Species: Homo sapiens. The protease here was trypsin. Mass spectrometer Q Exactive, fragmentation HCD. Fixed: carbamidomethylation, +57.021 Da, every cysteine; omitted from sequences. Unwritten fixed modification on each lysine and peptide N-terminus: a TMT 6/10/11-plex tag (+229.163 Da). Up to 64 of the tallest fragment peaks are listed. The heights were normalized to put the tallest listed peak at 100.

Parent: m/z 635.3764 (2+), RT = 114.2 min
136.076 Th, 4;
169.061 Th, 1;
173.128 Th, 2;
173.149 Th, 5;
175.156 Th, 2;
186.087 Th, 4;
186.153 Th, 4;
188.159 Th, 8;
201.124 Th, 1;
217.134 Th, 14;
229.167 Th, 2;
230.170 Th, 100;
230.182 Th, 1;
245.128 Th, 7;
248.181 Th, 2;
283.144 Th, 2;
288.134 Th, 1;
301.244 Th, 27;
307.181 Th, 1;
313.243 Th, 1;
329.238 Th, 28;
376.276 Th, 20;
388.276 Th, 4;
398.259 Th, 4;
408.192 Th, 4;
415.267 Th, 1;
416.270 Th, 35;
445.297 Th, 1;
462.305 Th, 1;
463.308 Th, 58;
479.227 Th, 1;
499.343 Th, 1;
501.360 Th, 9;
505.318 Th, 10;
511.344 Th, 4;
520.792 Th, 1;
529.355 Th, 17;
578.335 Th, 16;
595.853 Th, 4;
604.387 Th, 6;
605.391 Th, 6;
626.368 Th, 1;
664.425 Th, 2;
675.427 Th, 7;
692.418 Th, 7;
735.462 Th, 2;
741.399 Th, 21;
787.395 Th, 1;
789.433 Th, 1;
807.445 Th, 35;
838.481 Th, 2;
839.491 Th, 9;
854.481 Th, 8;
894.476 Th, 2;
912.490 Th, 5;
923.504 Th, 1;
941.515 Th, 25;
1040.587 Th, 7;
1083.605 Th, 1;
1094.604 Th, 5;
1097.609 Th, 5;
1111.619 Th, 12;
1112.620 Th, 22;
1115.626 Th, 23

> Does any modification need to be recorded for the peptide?
No, there is none to report.

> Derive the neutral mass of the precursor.
A neutral mass of 1268.738 Da follows from (m/z − 1.00728) × 2.

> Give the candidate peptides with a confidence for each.
1. VSIYDSK, probability 99%

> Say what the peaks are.
y1 at 376.276 | y2 at 463.308 | y3 at 578.335 | y4 at 741.399 | y5 at 854.481 | y6 at 941.515 | b1 at 329.238 | b2 at 416.270 | b3 at 529.355 | b4 at 692.418 | b5 at 807.445 | b6 at 894.476 | y2-H2O at 445.297 | y6-H2O at 923.504 | b2-H2O at 398.259 | b3-H2O at 511.344 | b5-H2O at 789.433 | a1 at 301.244 | a2 at 388.276 | a3 at 501.360 | a4 at 664.425 | p-H2O++ at 626.368 | internal SI-CO at 173.128 | internal SI at 201.124 | immonium Y at 136.076 | whole tag at 230.170

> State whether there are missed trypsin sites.
No.

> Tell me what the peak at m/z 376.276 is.
mz=376.276; ion=y1; description=the last residue (K), charge 1+

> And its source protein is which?
Double-stranded RNA-specific adenosine deaminase (ADAR, P55265), residues 1109 to 1115.